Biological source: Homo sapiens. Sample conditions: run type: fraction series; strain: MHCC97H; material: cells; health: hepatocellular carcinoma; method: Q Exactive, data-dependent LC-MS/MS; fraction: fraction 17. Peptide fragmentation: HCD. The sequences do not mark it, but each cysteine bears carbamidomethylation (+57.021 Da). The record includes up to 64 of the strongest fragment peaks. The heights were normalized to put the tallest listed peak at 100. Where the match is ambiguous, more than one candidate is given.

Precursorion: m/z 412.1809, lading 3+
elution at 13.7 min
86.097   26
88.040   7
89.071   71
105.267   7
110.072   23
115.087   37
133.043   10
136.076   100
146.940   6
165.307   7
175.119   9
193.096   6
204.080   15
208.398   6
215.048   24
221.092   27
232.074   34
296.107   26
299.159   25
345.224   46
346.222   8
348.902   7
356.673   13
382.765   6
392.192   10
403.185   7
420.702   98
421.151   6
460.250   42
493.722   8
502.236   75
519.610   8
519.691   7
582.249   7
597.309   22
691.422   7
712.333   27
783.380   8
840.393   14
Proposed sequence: ACYGADHDLGR - very strong, 99%
Organism: Homo sapiens | Stretches of unproven order: L9-G10
Assignments: [(86.097, "L/I immonium"), (88.040, "D immonium"), (110.072, "H immonium"), (133.043, "C(cam) immonium"), (136.076, "Y immonium"), (175.119, "y1"), (193.096, "YG-CO internal"), (204.080, "a2"), (221.092, "YG internal"), (232.074, "b2"), (299.159, "y5(2+)"), (345.224, "y3"), (356.673, "y6(2+)"), (392.192, "y7(2+)"), (420.702, "y8(2+)"), (460.250, "y4"), (493.722, "y9-NH3(2+)"), (502.236, "y9(2+)"), (582.249, "y10(2+)"), (597.309, "y5"), (712.333, "y6"), (783.380, "y7"), (840.393, "y8")]